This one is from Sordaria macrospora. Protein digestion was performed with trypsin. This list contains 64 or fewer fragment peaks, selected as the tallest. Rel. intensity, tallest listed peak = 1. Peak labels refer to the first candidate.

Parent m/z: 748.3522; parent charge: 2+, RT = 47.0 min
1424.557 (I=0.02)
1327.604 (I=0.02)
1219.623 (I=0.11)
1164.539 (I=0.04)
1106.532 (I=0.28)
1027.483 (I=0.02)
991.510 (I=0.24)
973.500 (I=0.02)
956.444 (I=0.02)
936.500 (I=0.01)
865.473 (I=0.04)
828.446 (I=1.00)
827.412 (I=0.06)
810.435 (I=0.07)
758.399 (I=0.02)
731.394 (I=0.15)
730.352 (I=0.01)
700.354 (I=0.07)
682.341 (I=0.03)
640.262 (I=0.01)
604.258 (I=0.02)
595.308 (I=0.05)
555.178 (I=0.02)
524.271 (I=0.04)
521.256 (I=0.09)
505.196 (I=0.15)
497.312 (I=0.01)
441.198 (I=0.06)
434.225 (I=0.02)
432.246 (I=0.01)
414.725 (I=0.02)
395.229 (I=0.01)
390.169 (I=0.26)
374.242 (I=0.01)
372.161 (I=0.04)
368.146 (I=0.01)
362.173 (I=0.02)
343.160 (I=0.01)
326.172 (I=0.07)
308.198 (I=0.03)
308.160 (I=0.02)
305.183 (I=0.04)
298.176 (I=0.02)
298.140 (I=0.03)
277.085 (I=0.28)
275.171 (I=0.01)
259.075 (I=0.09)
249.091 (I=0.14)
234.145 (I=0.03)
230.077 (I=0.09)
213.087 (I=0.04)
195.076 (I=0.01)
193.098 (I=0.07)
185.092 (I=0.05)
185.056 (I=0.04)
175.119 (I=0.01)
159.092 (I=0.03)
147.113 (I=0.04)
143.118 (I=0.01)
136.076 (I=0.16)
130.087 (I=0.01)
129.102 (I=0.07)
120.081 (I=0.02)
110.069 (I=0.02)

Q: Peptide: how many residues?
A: The peptide is 13 residues long.

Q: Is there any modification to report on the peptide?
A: Yes, namely oxidation on M1.

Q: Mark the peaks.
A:
147.113: y1
234.145: y2
305.183: y3
434.225: y4
521.256: y5
731.394: y7
828.446: y8
414.725: y8^2
991.510: y9
1106.532: y10
1219.623: y11
277.085: b2
390.169: b3
505.196: b4
129.102: y1-18
130.087: y1-17
810.435: y8-18
973.500: y9-18
213.087: b2-64
259.075: b2-18
326.172: b3-64
372.161: b3-18
441.198: b4-64
604.258: b5-64
249.091: a2
362.173: a3
298.176: internal-PLS
308.198: internal-PPL
395.229: internal-PPLS
524.271: internal-PPLSE
595.308: internal-PPLSEA
136.076: immonium Y

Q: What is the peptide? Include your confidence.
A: M(ox)EIDYPPLSEASK
Match confidence: confident, 99%
Another precursor seems to contribute: DNIATADKM(ox)DNTAGSYALVGAK (3+), giving b2 230.077, y3 275.171, b3 343.160, y4 374.242, y9 865.473